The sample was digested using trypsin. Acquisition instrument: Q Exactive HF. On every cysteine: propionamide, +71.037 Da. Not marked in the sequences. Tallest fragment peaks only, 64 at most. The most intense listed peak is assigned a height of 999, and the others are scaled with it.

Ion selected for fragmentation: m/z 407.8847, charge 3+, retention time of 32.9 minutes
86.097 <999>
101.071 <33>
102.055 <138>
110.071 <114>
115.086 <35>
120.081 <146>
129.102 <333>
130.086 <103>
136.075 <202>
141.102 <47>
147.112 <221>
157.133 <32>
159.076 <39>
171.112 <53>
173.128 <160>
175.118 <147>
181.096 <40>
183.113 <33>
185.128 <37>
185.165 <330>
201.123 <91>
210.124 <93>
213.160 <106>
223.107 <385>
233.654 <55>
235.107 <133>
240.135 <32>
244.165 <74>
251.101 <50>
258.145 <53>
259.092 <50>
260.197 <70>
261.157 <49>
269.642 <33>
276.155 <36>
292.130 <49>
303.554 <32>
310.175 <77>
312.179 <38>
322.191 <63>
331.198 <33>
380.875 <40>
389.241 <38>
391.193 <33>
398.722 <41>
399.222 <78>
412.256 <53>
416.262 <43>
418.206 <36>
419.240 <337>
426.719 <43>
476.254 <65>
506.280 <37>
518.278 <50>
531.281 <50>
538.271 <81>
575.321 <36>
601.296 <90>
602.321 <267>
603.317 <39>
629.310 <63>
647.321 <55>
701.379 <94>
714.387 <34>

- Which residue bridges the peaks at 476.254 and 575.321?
  The residue matching the gap of 99.067 is valine (V), residue mass 99.068.

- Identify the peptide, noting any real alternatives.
  KISM(+15.99)VEELEK
Conf.: 99%

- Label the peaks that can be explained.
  {"147.112": "y1 +K", "276.155": "y2 +E", "389.241": "y3 +L", "518.278": "y4 +E", "647.321": "y5 +E", "476.254": "b4", "575.321": "b5 +V", "538.271": "b9++", "129.102": "y1-H2O", "130.086": "y1-NH3", "258.145": "y2-H2O", "629.310": "y5-H2O", "412.256": "b4-CH4SO", "86.097": "Imm-L/I", "102.055": "Imm-E"}

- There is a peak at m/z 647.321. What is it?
  The peak at m/z 647.321 is the ion y5, which here means the last 5 residues (EELEK), charge 1+.

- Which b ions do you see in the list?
  b4, b5 and b9.